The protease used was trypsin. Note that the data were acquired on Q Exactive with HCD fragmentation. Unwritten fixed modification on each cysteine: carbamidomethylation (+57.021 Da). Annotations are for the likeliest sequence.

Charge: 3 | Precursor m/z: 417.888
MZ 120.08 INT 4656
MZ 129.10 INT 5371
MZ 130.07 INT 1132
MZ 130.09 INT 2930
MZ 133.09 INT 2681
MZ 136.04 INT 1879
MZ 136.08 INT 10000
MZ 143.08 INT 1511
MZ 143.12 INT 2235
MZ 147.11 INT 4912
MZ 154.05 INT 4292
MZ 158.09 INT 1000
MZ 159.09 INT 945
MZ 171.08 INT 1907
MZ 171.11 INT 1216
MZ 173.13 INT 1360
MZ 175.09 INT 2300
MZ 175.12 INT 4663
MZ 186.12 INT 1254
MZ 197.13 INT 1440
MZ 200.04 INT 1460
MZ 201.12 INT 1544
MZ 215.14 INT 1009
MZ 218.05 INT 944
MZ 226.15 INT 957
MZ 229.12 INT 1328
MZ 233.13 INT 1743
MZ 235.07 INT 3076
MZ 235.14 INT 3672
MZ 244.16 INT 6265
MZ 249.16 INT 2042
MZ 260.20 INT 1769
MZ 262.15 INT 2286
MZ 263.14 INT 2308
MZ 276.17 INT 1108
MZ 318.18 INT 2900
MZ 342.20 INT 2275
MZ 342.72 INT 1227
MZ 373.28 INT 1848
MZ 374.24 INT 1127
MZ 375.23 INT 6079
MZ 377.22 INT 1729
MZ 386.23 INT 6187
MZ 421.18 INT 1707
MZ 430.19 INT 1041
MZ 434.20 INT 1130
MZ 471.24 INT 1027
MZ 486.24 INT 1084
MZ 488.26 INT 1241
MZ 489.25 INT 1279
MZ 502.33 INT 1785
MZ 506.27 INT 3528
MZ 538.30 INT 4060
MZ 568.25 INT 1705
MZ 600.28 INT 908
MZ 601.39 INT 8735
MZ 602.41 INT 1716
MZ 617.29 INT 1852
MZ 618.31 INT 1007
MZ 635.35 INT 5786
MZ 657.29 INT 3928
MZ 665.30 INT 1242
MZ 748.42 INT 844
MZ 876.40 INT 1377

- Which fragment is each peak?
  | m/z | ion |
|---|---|
| 175.12 | y(1) +R |
| 262.15 | y(2) +S |
| 375.23 | y(3) +L |
| 538.30 | y(4) +Y |
| 635.35 | y(5) +P |
| 318.18 | y(5)++ |
| 158.09 | b(2)++ +KW |
| 489.25 | b(4) +SS |
| 471.24 | b(4)-H2O |
| 600.28 | b(5)-NH3 |
| 136.08 | Imm-Y |
| 159.09 | Imm-W |

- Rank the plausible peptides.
    KWSSQPYLSR, probability 0.99

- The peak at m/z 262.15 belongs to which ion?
  m/z 262.15 is y(2): the last 2 residues (SR), charge 1+.

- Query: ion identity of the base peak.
  The peak at m/z 136.08 is Imm-Y: the immonium ion of tyrosine.

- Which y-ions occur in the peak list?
  y1, y2, y3, y4 and y5.